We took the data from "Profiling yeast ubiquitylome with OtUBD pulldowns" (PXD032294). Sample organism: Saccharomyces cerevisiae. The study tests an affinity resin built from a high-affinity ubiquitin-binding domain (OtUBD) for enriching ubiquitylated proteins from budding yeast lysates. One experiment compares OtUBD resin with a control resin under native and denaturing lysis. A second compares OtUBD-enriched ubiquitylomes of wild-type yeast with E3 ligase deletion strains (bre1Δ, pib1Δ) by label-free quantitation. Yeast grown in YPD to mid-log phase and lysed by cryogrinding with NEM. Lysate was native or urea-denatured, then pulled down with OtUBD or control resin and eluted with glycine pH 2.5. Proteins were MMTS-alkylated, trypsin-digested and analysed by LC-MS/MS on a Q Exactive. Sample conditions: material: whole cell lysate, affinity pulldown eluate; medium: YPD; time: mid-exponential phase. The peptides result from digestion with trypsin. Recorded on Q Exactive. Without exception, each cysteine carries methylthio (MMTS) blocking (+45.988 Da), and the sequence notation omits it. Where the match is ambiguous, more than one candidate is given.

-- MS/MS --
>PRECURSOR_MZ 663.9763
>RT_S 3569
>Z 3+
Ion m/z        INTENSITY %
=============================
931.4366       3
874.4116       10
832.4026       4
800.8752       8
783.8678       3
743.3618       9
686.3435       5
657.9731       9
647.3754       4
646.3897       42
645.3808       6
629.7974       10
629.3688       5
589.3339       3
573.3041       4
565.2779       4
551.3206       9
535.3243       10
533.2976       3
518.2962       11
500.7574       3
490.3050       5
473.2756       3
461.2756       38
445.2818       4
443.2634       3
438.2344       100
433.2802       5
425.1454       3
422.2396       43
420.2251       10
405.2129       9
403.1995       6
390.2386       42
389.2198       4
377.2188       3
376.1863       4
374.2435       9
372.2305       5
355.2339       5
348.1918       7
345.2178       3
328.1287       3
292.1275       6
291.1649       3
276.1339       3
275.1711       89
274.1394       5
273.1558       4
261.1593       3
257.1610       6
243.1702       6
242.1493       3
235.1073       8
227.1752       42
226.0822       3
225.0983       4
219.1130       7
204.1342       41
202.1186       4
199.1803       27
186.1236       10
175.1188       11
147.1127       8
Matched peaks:
175.12 → y1
500.76 → y8^2
565.28 → y9^2
629.80 → y10^2
686.34 → y11^2
743.36 → y12^2
800.88 → y13^2
874.41 → y14^2
931.44 → y15^2
225.10 → b2-H2O
226.08 → b2-NH3
657.97 → precursor-H2O^3
Best hit: QNFDNIEETGNRYPHR (confidence 0.90)
Formula: C84H124N28O29; Mass error: -0.9 ppm; Explained intensity: 10%; Backbone bonds with an ion: 9 of 15; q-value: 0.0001; Source protein: Clustered mitochondria protein 1 (CLU1, Q03690); Residues: 598-613; Precursor neutral mass: 1988.907 Da; Residues whose order the peaks leave open: T9-H15